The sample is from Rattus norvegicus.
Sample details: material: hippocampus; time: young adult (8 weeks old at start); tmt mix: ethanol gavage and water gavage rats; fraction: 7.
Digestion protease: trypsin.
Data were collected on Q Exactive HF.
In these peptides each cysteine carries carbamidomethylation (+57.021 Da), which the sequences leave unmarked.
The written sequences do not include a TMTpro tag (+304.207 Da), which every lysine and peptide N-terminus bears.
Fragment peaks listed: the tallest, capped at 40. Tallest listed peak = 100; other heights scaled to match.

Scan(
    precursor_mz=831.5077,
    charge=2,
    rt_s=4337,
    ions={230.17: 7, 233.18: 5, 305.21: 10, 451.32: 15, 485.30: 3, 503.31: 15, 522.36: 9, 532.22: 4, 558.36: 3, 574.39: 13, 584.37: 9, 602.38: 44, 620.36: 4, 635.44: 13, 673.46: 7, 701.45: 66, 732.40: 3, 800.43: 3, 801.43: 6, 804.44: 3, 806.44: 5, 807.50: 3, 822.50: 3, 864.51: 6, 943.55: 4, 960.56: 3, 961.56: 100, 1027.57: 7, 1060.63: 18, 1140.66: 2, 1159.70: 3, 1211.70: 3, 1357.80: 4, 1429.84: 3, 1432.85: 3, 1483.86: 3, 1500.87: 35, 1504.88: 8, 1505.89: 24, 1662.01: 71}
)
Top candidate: PTVVPGGDLAK
Posterior probability: 99%
PTMs: only the fixed ones
Molecular formula: C63[13C]14H130N14[15N]4O21
Calculated monoisotopic mass: 1661.0009 Da
Precursor mass error: -0.0 ppm
Intensity explained: 77%
Backbone bonds with an ion: 8 of 10
Peptide ends: one end was not made by the enzyme
Ions assigned:
y7: 961.56
p: 1662.01
b4: 701.45
b3: 602.38
y8: 1060.63
y1: 451.32
b2: 503.31
y3: 635.44
a3: 574.39
tag ion: 305.21
b3-H2O: 584.37
y2: 522.36
a4: 673.46
b8: 1027.57
y6: 864.51
y7-H2O: 943.55
y5: 807.50
b10: 1211.70
y9: 1159.70
p-H2O^2: 822.50
b2-H2O: 485.30
b9: 1140.66